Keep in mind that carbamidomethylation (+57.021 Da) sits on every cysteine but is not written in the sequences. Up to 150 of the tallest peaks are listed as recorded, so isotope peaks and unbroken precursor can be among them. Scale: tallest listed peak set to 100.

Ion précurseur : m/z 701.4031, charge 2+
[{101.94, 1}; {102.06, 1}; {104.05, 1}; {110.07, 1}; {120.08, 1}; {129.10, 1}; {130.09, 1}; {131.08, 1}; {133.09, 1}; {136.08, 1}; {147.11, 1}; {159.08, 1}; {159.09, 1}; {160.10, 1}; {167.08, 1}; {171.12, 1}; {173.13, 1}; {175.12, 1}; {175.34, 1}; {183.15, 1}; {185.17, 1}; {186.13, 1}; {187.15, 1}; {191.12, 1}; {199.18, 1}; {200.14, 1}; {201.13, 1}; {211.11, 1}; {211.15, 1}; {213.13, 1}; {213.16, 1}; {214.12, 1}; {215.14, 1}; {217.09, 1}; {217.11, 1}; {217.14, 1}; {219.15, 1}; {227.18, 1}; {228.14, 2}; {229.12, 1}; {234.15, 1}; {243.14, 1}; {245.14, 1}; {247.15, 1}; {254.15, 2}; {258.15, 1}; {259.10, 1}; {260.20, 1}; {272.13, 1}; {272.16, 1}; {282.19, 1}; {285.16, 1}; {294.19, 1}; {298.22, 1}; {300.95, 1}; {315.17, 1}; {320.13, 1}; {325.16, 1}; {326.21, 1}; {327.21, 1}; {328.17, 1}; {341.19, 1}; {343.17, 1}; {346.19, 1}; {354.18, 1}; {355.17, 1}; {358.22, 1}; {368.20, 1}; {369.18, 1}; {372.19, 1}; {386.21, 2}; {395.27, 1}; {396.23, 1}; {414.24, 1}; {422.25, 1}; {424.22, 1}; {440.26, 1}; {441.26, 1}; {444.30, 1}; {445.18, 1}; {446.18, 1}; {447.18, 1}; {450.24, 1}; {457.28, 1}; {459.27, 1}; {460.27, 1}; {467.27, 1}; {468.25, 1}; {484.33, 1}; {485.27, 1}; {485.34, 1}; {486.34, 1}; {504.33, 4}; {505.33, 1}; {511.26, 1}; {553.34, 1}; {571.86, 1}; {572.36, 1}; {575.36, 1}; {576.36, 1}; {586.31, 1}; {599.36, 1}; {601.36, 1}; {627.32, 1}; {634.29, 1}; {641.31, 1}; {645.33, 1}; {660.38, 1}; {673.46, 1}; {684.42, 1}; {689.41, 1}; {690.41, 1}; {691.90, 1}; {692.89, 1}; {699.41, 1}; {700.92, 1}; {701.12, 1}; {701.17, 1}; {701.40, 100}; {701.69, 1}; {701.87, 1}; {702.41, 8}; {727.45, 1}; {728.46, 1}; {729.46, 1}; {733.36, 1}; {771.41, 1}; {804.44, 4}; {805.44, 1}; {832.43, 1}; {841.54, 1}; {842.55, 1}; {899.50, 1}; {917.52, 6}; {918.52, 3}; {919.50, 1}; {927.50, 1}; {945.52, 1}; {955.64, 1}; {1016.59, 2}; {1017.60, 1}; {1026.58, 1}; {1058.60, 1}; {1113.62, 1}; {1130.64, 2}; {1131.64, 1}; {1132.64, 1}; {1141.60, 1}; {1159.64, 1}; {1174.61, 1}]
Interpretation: ASINVIDNAPLFK (confidence 99%)
Modifications: none; Molecular formula: C64H104N16O19; Mass error: +18.0 ppm; Intensity explained: 78%; Cleavages seen: 10 of 12; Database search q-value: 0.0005; Protein's organism: Brochothrix thermosphacta
Fragment matches:
ion	m/z
y1	147.11
y2	294.19
y4	504.33
y5	575.36
y6	689.41
y7	804.44
y8	917.52
y9	1016.59
y10	1130.64
b2	159.08
b3	272.16
b4	386.21
y1-H2O	129.10
y1-NH3	130.09
y10-NH3	1113.62
b3-H2O	254.15
b4-H2O	368.20
b4-NH3	369.18
b5-H2O	467.27
b5-NH3	468.25
a2	131.08
precursor-NH3++	692.89
precursor++	701.40
SI-CO internal	173.13
PL-CO internal	183.15
VI-CO internal	185.17
NV-CO internal	186.13
IN-CO internal	200.14
SI internal	201.13
PL internal	211.15
VI internal	213.16
NV internal	214.12
IN internal	228.14
ID internal	229.12
APL internal	282.19
SIN internal	315.17
INV internal	327.21
IDN internal	343.17
PLF internal	358.22
NAPL internal	396.23
SINV internal	414.24
imm(F)	120.08
y4 isotope	505.33
y5 isotope	576.36
y6 isotope	690.41
y7 isotope	805.44
y8 isotope	918.52
y9 isotope	1017.60
y10 isotope	1131.64
y10 2nd isotope	1132.64

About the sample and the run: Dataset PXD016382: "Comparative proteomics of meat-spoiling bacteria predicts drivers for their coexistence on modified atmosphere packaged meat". Conditions of this sample: material: bacterial cells; medium: meat simulation medium; time: exponential growth phase. Protease: trypsin. Instrument: Q Exactive HF-X; fragmentation: HCD.